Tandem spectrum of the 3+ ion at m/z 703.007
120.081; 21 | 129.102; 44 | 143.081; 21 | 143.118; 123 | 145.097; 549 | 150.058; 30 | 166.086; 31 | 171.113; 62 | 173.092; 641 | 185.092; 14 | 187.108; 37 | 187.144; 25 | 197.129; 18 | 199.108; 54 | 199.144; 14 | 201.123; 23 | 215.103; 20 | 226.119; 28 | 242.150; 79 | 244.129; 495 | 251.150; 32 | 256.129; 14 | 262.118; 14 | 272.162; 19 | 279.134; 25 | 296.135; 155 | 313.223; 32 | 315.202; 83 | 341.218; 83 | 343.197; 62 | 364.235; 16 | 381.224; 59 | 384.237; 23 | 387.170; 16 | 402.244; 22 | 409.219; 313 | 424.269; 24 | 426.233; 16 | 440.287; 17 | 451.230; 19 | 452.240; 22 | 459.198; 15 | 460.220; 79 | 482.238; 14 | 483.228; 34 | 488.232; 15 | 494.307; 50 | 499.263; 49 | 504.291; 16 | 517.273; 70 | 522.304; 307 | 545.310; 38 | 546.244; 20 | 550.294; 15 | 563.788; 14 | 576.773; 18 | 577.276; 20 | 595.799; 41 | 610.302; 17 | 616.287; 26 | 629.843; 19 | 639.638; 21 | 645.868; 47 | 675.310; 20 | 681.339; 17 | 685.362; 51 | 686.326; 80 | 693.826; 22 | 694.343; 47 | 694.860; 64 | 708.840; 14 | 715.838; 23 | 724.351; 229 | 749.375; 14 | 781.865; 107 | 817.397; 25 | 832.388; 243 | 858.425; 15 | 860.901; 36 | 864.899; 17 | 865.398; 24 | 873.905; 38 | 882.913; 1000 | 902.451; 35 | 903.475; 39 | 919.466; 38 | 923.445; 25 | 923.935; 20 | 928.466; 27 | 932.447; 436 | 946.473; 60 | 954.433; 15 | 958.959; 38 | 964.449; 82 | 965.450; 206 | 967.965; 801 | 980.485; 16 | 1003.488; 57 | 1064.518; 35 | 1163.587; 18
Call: TAAVTTDQETGERRLEAGAM
Posterior probability: 99%
PTMs: none
Calculated mass: 2106.0011 Da
Intensity explained: 64%
Backbone bonds with an ion: 10 of 19
Protein match: DNA replication licensing factor MCM3 (MCM3, P25205)
Taxon: Homo sapiens
Neutral mass: 2105.999 Da
Labelled peaks: 882.913: y16^2+, 967.965: y18^2+, 173.092: b2, 145.097: a2, 244.129: b3, 932.447: y17^2+, 832.388: y15^2+, 724.351: y13^2+, 143.118: internal-AV-28, 781.865: y14^2+, 315.202: a4, 242.150: internal-AAV, 171.113: internal-AV, 343.197: b4, 1003.488: y19^2+, 595.799: y11^2+, 903.475: y8, 873.905: y16-18^2+, 958.959: y18-18^2+, 150.058: y1, 226.119: b3-18, 923.445: y17-18^2+, 201.123: internal-VT, 715.838: y13-17^2+, 452.240: y8^2+, 143.081: internal-AA, 923.935: y17-17^2+, 272.162: internal-AVT, 426.233: b5-18

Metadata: The material is from Homo sapiens. Recorded for this sample: strain: HEK 293T; extract: chymotrypsin digest. The sample was digested using chymotrypsin. Setup: Q Exactive, HCD.